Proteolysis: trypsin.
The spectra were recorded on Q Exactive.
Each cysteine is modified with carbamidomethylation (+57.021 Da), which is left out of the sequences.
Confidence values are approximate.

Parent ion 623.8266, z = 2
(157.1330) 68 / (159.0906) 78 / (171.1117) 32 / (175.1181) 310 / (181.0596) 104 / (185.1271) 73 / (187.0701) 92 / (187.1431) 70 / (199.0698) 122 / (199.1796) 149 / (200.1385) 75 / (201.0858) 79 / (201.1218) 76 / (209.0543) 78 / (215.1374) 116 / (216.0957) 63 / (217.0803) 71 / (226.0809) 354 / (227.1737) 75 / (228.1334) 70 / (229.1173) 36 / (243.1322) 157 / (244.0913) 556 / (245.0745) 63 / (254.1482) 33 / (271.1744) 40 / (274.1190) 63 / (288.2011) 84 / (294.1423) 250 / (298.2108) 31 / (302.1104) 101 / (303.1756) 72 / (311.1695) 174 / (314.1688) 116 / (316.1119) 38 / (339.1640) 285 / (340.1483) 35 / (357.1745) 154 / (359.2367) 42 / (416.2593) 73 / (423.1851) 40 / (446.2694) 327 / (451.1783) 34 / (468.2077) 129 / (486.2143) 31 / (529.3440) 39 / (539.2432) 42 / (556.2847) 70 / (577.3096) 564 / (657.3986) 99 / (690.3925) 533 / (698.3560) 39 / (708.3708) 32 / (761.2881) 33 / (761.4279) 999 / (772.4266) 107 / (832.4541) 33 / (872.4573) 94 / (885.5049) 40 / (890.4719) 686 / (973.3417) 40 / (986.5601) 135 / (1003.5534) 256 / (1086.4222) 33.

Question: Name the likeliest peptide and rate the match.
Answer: ENLEALMSALR
Match confidence: firm, 99%

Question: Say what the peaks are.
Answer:
761.4279 → y7
890.4719 → y8
577.3096 → y5
244.0913 → b2
690.3925 → y6
226.0809 → b2-H2O
446.2694 → y4
175.1181 → y1
339.1640 → b3-H2O
1003.5534 → y9
243.1322 → internal-LE
357.1745 → b3
468.2077 → b4-H2O
314.1688 → internal-LEA
215.1374 → internal-LE-CO
872.4573 → y8-H2O
288.2011 → y2
201.0858 → internal-EA
200.1385 → internal-NL-CO
185.1271 → internal-AL
228.1334 → internal-NL
157.1330 → internal-AL-CO
216.0957 → a2
539.2432 → b5-H2O
359.2367 → y3
271.1744 → y2-NH3
340.1483 → b3-NH3
486.2143 → b4